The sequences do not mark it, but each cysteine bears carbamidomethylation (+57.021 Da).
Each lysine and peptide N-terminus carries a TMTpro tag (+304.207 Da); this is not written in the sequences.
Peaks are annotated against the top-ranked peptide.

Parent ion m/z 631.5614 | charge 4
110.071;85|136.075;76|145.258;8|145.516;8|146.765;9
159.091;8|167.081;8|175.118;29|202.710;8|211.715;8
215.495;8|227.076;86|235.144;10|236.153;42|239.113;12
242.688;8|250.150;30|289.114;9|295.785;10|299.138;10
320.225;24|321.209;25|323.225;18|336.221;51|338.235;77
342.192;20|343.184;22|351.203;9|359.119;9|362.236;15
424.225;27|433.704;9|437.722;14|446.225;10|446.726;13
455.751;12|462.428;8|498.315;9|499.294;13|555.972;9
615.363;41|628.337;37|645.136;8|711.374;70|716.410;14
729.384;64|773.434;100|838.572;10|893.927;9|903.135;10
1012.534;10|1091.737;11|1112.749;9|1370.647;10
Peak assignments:
H immonium 110.071
Y immonium 136.075
y1 175.118
TH internal 239.113
b2^2 250.150
GADD internal 359.119
b1 362.236
b5-H2O^2 437.722
b5^2 446.726
y8^2 455.751
b2 499.294
y5 615.363
b3 628.337
b4-H2O 711.374
y6 716.410
b4 729.384
y7 773.434
Top candidate: GHETYYVGADDTHGTPVMLR, firm, 99%
Mods: only the fixed ones
Monoisotopic mass: 2522.2185 Da
Precursor mass error: -0.8 ppm
Explained intensity: 50%

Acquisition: Proteolytic enzyme: trypsin. Data were collected on Orbitrap Exploris 480. Fragment m/z values are singly charged equivalents where a charge could be assigned, and as recorded otherwise.